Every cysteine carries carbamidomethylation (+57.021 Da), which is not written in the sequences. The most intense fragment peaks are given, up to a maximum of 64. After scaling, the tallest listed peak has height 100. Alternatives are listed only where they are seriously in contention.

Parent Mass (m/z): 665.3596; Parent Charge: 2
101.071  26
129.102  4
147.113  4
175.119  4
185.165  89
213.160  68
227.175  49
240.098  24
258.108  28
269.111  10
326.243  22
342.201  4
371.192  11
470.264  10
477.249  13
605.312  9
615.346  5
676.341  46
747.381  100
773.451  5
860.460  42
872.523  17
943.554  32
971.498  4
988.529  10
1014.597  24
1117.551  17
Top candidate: VLEQIAAQMQAK (strong)
Mods: none | Monoisotopic mass: 1328.7122 Da | Mass error: -5.7 ppm | Intensity explained: 75% | Cleavages seen: 8 of 11 | Protein: DNA topoisomerase 4 subunit A (parC, Q88DB5) | Protein's organism: Pseudomonas putida | Residues the ladder does not order: V1-L2, M9-A11
Ions assigned:
- 101.071: imm Q
- 129.102: y1-H2O
- 147.113: y1
- 185.165: a2
- 213.160: b2
- 240.098: internal EQ-H2O
- 258.108: internal EQ
- 342.201: b3
- 371.192: internal LEQ
- 470.264: b4
- 477.249: y4
- 605.312: y5
- 676.341: y6
- 747.381: y7
- 860.460: y8
- 971.498: y9-NH3
- 988.529: y9
- 1117.551: y10

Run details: The sample originates from Pseudomonas putida KT2440. The proteins had been digested by trypsin. Analysis was carried out on LTQ Orbitrap XL.